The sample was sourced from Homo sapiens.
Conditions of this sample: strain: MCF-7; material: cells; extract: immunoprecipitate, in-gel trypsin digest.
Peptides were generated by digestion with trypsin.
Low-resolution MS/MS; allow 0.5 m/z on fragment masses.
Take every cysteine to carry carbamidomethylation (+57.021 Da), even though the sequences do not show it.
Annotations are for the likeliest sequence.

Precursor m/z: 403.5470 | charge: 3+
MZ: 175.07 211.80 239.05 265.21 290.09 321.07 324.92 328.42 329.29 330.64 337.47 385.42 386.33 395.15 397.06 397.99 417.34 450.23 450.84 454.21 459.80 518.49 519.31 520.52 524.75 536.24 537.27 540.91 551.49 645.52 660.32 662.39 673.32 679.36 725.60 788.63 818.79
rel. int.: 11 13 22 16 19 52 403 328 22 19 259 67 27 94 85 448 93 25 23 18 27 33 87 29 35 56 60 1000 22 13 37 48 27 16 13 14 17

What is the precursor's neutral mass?
Take the m/z, subtract 1.00728, multiply what remains by 3, and you get 1207.619 Da.

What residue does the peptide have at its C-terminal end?
R, arginine.

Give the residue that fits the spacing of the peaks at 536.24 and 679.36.
Gap 143.12: glutamate (E) with methylation, residue mass 143.06.

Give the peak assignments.
417.34	y3 +NKR
673.32	y5 +E[Methyl]I
337.47	y5^2+
395.15	y6^2+ +D
540.91	y8^2+ +YE
536.24	b4
679.36	b5 +E[Methyl]
397.06	b6^2+ +I
328.42	y5-H2O^2+
450.23	y7-H2O^2+
519.31	b4-NH3
397.99	p-H2O^3+

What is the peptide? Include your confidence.
  KYEDE[Methyl]INKR (strong)

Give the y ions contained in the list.
y3, y5, y6 and y8.

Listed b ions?
b4, b5 and b6.